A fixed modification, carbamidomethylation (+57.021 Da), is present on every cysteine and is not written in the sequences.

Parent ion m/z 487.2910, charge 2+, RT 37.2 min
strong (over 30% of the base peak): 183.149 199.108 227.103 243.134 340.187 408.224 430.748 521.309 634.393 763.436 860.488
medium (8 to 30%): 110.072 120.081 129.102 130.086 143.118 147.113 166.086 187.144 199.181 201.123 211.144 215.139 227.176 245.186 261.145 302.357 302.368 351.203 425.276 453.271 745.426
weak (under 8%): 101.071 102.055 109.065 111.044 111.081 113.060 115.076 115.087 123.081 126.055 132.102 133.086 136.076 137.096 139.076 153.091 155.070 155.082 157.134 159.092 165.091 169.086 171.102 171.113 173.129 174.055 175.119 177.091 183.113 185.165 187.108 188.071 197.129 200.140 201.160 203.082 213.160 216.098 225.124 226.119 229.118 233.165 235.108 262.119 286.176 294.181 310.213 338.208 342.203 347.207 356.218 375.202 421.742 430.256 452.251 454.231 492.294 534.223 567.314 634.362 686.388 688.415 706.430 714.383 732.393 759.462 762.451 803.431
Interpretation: LPQ[Deamidated]LIGGFK
Confidence: 0.99
PTMs: deamidation on Q3
Elemental formula: C47H76N10O12
Calculated monoisotopic mass: 972.5644 Da
Share of listed intensity explained: 74%
Backbone bonds with an ion: 8 of 8
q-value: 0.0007
Order taken from the database: none
Interpreted peaks:
- imm(F), 120.081
- y(1)-H2O, 129.102
- y(1)-NH3, 130.086
- int. IG-CO, 143.118
- y(1), 147.113
- int. IG, 171.113
- a(2), 183.149
- int. PQ[Deamidated]-CO, 199.108
- int. LI-CO, 199.181
- b(2), 211.144
- int. Q[Deamidated]L-CO, 215.139
- int. PQ[Deamidated], 227.103
- int. LI, 227.176
- int. Q[Deamidated]L, 243.134
- int. GGF, 262.119
- y(2), 294.181
- b(3), 340.187
- y(3), 351.203
- int. Q[Deamidated]LI, 356.218
- int. IGGF, 375.202
- y(4), 408.224
- a(4), 425.276
- y(8)^2+, 430.748
- b(4), 453.271
- y(5), 521.309
- int. PQ[Deamidated]LIGG, 567.314
- y(6), 634.393
- y(7), 763.436
- y(8), 860.488

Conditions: The analysed material came from Legionella pneumophila. Digestion enzyme: trypsin. Instrument: Q Exactive (fragmentation by HCD).